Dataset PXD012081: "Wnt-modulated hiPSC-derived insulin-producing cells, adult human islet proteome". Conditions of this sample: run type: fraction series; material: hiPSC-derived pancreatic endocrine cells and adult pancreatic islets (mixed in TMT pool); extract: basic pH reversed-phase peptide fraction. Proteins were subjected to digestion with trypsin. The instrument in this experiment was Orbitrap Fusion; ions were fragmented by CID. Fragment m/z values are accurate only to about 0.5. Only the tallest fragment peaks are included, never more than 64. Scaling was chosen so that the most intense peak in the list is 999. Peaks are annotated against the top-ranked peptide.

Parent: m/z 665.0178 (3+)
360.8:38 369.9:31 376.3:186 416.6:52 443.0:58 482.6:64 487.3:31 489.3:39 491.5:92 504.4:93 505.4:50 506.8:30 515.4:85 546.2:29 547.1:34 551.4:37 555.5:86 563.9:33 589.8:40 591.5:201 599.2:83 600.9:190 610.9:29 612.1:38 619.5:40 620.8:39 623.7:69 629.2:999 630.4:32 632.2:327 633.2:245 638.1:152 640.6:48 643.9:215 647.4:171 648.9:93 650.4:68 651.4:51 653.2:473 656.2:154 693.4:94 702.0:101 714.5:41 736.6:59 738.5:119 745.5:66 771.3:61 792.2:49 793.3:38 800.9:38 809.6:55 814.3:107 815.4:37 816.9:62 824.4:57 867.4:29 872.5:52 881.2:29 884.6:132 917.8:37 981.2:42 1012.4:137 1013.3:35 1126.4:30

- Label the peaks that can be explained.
  376.3 [y1 +K(tmt)], 504.4 [y2 +Q], 591.5 [y3 +S], 738.5 [y4 +M(ox)], 491.5 [y6 2+ +NE], 555.5 [y7 2+ +Q], 612.1 [y8 2+ +L], 640.6 [y9 2+ +G], 599.2 [b3 +(tmt)-QQI], 714.5 [b4 +D], 884.6 [b6 +GL], 563.9 [b8 2+ +QN], 702.0 [b10 2+ +EM(ox)]

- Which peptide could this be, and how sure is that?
  (tmt)-QQIDGLQNEM(ox)SQK(tmt), probability 99%

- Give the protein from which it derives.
  A-kinase anchor protein 9 (AKAP9, Q99996), residues 665 to 677.

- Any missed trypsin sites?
  Zero missed sites.